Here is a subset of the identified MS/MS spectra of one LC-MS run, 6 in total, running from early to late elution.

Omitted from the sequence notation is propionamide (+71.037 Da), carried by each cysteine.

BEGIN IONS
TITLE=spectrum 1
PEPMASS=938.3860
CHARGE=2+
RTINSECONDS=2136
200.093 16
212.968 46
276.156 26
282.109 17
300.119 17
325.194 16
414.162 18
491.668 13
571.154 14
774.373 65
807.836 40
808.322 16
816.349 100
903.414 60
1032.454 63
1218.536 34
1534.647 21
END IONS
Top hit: EDPSDNWEEGGGGGGGVEK
Estimated confidence: probable
Lower-ranked matches: -
Molecular formula: C76H110N22O34
Protein: CDV3 homolog (CDV3, E1BEM3)
Residues: 118-136
Observed mass: 1874.757 Da
Interpreted peaks: y2 (276.156), DPS-H2O internal (282.109), DPS internal (300.119), PSDN internal (414.162), y10 (774.373), y17-NH3 2+ (807.836), y17 2+ (816.349), y11 (903.414), y12 (1032.454), y13 (1218.536), y16 (1534.647)

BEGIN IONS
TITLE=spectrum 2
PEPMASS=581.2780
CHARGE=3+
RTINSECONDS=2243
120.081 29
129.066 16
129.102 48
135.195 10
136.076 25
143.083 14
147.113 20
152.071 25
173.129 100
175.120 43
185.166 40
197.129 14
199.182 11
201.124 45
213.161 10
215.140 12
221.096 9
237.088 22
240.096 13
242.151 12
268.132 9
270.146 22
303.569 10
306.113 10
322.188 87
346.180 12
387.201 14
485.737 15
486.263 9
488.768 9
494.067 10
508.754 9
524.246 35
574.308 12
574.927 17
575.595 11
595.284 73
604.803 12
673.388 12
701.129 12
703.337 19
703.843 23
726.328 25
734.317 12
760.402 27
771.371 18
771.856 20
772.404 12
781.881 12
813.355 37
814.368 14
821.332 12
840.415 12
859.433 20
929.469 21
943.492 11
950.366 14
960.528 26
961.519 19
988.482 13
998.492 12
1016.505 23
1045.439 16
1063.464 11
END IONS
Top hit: SLERPTSSASMASDFR
Estimated confidence: confident
Lower-ranked matches: -
Molecular formula: C71H116N22O27S
Protein: Sorbin and SH3 domain containing 2 (SORBS2, A0AAA9TK61)
Residues: 143-158
Observed mass: 1740.812 Da
Interpreted peaks: imm(F) (120.081), a2 (173.129), y1 (175.120), b2 (201.124), y2 (322.188), b4 (486.263), b10 2+ (508.754), y4 (524.246), parent-NH3 3+ (575.595), y5 (595.284), y6 (726.328), y7 (813.355), b8-H2O (840.415), b9 (929.469), b10-H2O (998.492), b10 (1016.505)

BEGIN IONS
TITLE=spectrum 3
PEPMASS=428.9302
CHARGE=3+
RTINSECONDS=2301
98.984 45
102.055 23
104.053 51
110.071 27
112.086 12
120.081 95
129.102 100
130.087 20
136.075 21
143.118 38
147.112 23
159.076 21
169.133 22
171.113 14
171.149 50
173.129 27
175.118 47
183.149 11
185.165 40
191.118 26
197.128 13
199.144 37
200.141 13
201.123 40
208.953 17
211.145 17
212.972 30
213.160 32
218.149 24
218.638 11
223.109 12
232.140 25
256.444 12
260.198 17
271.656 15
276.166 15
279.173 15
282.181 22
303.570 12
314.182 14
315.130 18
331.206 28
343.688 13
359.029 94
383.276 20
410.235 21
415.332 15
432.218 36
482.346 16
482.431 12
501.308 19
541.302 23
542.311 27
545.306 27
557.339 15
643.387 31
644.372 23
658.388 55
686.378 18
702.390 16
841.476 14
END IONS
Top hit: RILVTGGSGLVGR
Estimated confidence: probable
Lower-ranked matches: -
Molecular formula: C55H101N19O16
Protein: GDP-L-fucose synthase (GFUS, A0A3Q1M2A1)
Residues: 105-117
Observed mass: 1283.769 Da
Interpreted peaks: imm(R-NH3) (112.086), y1 (175.118), y2 (232.140), y3-NH3 (314.182), y3 (331.206), b3 (383.276), b4 (482.346), y5 (501.308), y8 (702.390), b9 (841.476)

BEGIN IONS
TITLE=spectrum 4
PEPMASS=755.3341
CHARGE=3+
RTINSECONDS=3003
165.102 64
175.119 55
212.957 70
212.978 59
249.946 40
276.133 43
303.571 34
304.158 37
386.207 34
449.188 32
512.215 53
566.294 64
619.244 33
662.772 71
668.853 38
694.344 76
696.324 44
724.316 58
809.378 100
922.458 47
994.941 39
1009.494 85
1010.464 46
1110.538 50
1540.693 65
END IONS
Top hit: FQSSHHPSDMTSLDQYVER
Estimated confidence: probable
Lower-ranked matches: -
Molecular formula: C96H142N28O34S
Protein: Endoplasmin (HSP90B1, Q95M18)
Residues: 512-530
Observed mass: 2262.980 Da
Interpreted peaks: y1 (175.119), b2 (276.133), y2 (304.158), y3-NH3 (386.207), SSHH internal (449.188), b9 2+ (512.215), y4 (566.294), b12-H2O 2+ (662.772), y5 (694.344), a6 (696.324), b6 (724.316), y6 (809.378), y7 (922.458), y17 2+ (994.941), y8 (1009.494), y9 (1110.538), y13 (1540.693)

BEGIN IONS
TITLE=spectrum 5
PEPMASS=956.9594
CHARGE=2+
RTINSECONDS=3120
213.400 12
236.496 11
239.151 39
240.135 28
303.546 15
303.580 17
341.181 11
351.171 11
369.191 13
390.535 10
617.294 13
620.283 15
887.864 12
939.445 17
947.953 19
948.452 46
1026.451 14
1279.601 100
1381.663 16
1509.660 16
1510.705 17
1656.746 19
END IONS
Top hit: QKFETPGVMQFTNEEK
Estimated confidence: probable
Lower-ranked matches: -
Molecular formula: C84H129N21O28S
Observed mass: 1911.904 Da
Interpreted peaks: b2-H2O (239.151), b2-NH3 (240.135), b5-NH3 (617.294), y5 (620.283), parent-H2O 2+ (947.953), y8 (1026.451), y11 (1279.601), y14 (1656.746)

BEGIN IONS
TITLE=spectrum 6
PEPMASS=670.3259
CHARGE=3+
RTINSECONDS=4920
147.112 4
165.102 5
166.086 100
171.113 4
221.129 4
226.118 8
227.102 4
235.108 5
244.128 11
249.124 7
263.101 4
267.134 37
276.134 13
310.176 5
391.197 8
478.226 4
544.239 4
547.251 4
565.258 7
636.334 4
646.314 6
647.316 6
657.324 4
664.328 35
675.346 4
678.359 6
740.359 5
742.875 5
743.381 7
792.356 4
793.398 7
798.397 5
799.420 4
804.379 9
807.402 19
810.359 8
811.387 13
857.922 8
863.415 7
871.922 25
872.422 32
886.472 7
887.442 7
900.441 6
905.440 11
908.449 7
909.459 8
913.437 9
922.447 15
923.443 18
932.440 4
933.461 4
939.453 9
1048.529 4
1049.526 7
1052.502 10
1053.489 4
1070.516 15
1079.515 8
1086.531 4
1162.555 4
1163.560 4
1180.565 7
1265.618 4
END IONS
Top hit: KDFSSVFQFLREEETF
Estimated confidence: confident
Lower-ranked matches: -
Molecular formula: C93H133N21O29
Protein: 3-hydroxyisobutyrate dehydrogenase, mitochondrial (HIBADH, Q2HJD7)
Residues: 321-336
Observed mass: 2007.956 Da
Interpreted peaks: y1 (166.086), b2-H2O (226.118), b2-NH3 (227.102), FS internal (235.108), b2 (244.128), y2-H2O (249.124), DF internal (263.101), y2 (267.134), FQ internal (276.134), b3 (391.197), b4 (478.226), REEE internal (544.239), b5-H2O (547.251), b5 (565.258), a6 (636.334), b6-H2O (646.314), b6 (664.328), b11 2+ (678.359), b12 2+ (742.875), b12 2+ isotope (743.381), y6-H2O (792.356), b13-H2O 2+ (798.397), b13 2+ (807.402), y6 (810.359), b7 (811.387), b14-NH3 2+ (863.415), b14 2+ (871.922), b14 2+ isotope (872.422), y7-H2O (905.440), b15-H2O 2+ (913.437), b15 2+ (922.447), y7 (923.443), b8 (939.453), y8-H2O (1052.502), y8-NH3 (1053.489), y8 (1070.516), b9 (1086.531), y9-H2O (1180.565)

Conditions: Biological source: Bos taurus. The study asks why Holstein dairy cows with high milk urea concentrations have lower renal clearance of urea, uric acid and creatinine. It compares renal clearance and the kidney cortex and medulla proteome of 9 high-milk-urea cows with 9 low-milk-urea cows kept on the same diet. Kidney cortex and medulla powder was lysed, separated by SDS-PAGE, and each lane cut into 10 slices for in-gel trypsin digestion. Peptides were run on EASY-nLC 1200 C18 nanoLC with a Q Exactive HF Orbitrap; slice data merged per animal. Recorded for this sample: strain: German Holstein; material: kidney cortex and medulla; medium: total mixed ration, 15% crude protein. The digesting enzyme was trypsin. Measured on Q Exactive HF.